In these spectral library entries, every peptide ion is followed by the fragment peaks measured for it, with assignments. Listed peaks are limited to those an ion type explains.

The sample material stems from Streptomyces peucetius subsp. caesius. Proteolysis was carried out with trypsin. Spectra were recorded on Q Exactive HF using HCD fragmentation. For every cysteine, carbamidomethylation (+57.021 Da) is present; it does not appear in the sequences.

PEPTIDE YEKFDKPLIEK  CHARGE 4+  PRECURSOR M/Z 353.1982
102.055 8 imm E
120.081 21 imm F
129.102 100 y1-18
130.086 17 y1-17
136.076 92 imm Y
147.113 16 y1
258.146 23 y2-18
265.118 5 a2
276.156 9 y2
300.194 8 y5^2
389.241 7 y3
453.268 4 internal PLIE
502.322 6 y4
599.374 16 y5
Confidence: 99%

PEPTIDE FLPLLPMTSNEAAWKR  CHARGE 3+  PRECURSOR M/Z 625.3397
175.119 68 y1
233.165 100 a2
261.161 24 b2
324.228 50 internal LPL
330.148 21 internal PMT
631.368 46 y5
645.816 99 y11^2
702.358 26 y12^2
961.487 27 y8
1062.544 60 y9
1193.578 27 y10
1290.619 94 y11
Confidence: 99%